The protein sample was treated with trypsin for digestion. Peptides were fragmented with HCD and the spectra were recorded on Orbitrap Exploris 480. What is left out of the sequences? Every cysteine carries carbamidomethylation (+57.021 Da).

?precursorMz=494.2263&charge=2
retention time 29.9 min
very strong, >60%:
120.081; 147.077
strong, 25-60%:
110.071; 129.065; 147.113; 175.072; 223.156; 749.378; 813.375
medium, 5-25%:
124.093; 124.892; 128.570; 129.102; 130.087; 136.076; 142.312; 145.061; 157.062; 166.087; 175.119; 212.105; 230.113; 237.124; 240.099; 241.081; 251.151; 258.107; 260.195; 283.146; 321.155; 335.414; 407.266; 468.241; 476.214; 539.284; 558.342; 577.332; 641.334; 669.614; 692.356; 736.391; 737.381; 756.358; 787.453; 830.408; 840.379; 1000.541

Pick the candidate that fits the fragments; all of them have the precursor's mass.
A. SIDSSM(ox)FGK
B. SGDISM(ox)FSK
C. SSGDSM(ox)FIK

C

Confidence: 99%
Ion assignments:
120.081	F immonium
129.102	y1-18
130.087	y1-17
145.061	int. SG
147.077	a2
147.113	y1
157.062	b2-18
175.072	b2
260.195	y2
407.266	y3
577.332	y5-64
641.334	y5
756.358	y6
813.375	y7